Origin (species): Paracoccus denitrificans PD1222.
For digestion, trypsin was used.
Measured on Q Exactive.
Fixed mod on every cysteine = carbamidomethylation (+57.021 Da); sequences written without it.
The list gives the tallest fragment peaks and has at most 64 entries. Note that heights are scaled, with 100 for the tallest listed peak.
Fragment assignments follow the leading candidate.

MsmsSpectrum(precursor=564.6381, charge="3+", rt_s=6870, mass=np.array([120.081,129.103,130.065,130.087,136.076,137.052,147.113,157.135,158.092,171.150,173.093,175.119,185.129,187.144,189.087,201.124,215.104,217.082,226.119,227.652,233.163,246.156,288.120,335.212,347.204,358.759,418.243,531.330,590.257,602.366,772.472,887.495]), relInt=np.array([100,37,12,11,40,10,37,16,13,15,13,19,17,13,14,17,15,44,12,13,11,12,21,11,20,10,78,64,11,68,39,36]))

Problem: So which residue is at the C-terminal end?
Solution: R = arginine.

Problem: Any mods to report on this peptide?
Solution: No, nothing to report.

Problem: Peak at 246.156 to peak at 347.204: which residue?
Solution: It works out to 101.048, which fits threonine (T) (residue mass 101.048).

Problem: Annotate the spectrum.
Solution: 120.081 = Imm-F, 418.243 = y4+, 602.366 = y6+, 531.330 = y5+, 217.082 = b2+, 772.472 = y8+, 887.495 = y9+, 288.120 = b3+, 347.204 = y3+, 175.119 = y1+, 185.129 = internal LA, 157.135 = internal LA-CO, 215.104 = internal VD, 189.087 = a2+, 173.093 = internal TA, 158.092 = y1-NH3+, 246.156 = y2+

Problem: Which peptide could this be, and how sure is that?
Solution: SEAFTAVVDGLALATAR (high)

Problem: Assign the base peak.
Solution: The ion at m/z 120.081 is Imm-F, corresponding to the immonium ion of phenylalanine.

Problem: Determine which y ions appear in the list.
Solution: y1, y2, y3, y4, y5, y6, y8 and y9.